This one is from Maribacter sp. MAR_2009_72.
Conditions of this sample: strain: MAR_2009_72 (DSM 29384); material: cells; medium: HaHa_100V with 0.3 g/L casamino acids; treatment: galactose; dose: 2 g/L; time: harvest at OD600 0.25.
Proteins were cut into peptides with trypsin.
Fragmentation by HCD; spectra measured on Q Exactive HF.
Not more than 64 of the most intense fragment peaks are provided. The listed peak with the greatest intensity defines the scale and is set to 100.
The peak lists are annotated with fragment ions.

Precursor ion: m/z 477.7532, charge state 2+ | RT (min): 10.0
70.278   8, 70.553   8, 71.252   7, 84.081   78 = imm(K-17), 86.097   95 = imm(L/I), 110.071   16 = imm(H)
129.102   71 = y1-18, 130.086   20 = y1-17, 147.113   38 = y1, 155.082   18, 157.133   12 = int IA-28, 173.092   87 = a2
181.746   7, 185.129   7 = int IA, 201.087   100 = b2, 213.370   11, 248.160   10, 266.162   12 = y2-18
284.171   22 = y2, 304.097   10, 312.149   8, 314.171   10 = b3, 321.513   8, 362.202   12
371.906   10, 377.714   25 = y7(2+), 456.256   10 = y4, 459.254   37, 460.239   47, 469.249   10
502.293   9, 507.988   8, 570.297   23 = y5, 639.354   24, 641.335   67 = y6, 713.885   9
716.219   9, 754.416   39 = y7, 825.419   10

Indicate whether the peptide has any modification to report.
No modification to report.

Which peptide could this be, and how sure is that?
AEIANTAHK, probability 0.99

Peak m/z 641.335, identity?
The ion at m/z 641.335 is y6, corresponding to the last 6 residues (ANTAHK), charge 1+.

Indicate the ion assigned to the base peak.
That's b2 at m/z 201.087, in other words the first 2 residues (AE), charge 1+.

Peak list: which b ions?
b2 and b3.